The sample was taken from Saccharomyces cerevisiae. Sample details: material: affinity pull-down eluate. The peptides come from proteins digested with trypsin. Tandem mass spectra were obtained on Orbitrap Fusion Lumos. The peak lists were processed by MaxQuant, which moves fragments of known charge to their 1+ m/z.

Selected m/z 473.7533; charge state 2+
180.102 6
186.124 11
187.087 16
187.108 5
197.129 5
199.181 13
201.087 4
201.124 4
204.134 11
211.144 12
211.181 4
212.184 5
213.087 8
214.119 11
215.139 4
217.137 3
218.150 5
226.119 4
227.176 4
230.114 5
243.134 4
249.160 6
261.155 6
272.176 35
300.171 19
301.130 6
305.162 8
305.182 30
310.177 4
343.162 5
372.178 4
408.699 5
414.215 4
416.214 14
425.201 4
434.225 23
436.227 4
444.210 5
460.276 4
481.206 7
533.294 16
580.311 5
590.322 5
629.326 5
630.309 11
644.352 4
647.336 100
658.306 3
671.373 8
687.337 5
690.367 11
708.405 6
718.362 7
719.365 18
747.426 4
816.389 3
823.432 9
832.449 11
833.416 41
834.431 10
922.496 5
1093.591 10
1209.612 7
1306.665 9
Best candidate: LWNVETGK (confidence 99%)
Modifications: none
Chemical formula: C43H67N11O13
Calculated mass: 945.4920 Da
Intensity explained: 57%
Residues the ladder does not order: G7-K8
Fragment annotation: 186.124 is y(2)-H2O, 187.108 is y(2)-NH3, 204.134 is y(2), 214.119 is int NV, 272.176 is a(2), 300.171 is b(2), 301.130 is int WN, 305.182 is y(3), 343.162 is int NVE, 408.699 is y(7)-NH3²⁺, 414.215 is b(3), 416.214 is y(4)-H2O, 434.225 is y(4), 444.210 is int NVET, 533.294 is y(5), 629.326 is y(6)-H2O, 630.309 is y(6)-NH3, 647.336 is y(6), 816.389 is y(7)-NH3, 833.416 is y(7), 834.431 is y(7) 13C